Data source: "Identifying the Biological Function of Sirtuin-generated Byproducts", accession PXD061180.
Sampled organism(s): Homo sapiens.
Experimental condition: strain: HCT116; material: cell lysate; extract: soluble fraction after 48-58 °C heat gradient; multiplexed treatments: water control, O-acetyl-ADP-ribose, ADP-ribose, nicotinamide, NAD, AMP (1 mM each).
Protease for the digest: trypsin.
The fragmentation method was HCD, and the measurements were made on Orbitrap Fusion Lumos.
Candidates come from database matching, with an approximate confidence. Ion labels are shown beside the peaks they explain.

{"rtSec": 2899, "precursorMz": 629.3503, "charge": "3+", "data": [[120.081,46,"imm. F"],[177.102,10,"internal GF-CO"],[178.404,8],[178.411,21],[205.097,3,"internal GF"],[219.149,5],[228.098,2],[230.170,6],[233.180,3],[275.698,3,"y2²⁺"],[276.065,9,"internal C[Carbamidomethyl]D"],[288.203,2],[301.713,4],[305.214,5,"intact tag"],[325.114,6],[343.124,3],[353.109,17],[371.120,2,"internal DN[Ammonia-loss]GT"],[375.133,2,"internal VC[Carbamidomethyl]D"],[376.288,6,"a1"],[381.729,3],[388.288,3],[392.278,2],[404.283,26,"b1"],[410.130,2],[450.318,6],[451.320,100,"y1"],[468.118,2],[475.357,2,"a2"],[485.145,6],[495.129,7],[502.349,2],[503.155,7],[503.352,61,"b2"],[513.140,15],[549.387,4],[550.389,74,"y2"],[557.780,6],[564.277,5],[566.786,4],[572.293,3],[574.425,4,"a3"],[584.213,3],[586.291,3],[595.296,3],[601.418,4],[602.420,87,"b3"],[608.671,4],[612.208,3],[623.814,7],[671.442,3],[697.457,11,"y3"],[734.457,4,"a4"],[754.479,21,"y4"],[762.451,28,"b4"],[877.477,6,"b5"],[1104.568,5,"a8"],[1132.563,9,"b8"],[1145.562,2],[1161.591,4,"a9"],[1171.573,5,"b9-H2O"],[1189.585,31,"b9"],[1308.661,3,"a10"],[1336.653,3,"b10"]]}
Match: [TMTpro]-VVVC[Carbamidomethyl]DN[Ammonia-loss]GTGFVK[TMTpro], 0.70; alternatively other, 0.30
Precursor neutral mass: 1885.029 Da